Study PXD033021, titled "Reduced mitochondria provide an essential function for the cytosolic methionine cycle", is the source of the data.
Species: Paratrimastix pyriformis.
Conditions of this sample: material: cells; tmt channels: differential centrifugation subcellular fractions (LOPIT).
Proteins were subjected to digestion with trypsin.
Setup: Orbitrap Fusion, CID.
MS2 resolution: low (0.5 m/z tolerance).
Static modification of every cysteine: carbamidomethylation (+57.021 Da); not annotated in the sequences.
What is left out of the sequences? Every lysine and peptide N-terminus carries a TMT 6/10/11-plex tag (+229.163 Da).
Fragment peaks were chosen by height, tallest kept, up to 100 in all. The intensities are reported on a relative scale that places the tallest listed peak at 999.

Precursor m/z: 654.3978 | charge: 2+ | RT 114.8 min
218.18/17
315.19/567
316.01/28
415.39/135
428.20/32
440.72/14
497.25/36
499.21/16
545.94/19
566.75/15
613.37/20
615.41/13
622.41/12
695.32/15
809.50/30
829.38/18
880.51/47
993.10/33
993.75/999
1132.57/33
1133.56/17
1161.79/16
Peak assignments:
b_8	993.75
y_3	315.19
b_7	880.51
y_4	428.20
b_6	809.50
b_4	613.37
y_2	218.18
b_10	1161.79
Hits:
1. ALQAPVAIPAQ	99%
Modified residues: only the fixed ones | Theoretical neutral mass: 1306.7812 Da | Matched intensity: 81% | Protein match: Phosphatidylserine synthase (PAPYR_789, A0ABQ8UYB4) | Taxon: Paratrimastix pyriformis | Measured neutral mass: 1306.781 Da | Specificity: one end was not made by the enzyme